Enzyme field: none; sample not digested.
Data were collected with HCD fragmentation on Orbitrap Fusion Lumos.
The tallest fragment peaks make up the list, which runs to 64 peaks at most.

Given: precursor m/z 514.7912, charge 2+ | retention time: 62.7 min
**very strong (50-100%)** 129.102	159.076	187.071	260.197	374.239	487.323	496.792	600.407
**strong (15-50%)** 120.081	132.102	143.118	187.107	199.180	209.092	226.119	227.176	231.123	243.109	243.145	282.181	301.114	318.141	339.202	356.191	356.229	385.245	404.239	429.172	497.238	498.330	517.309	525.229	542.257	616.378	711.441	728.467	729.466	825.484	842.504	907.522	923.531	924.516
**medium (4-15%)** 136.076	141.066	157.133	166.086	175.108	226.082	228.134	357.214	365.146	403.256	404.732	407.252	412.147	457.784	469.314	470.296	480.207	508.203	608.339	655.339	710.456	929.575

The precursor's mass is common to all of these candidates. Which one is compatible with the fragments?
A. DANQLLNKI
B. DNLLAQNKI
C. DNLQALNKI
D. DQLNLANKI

Best fit: A

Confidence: 0.99
Ions assigned:
132.102 y(1)
159.076 a(2)
187.071 b(2)
199.180 internal LL-CO
227.176 internal LL
228.134 internal LN
243.109 internal NQ
243.145 internal NK
260.197 y(2)
301.114 b(3)
356.191 internal NQL
356.229 y(3)-H2O
357.214 y(3)-NH3
374.239 y(3)
412.147 b(4)-NH3
429.172 b(4)
469.314 y(4)-H2O
470.296 y(4)-NH3
487.323 y(4)
525.229 b(5)-NH3
542.257 b(5)
600.407 y(5)
655.339 b(6)
711.441 y(6)-NH3
728.467 y(6)
825.484 y(7)-NH3
842.504 y(7)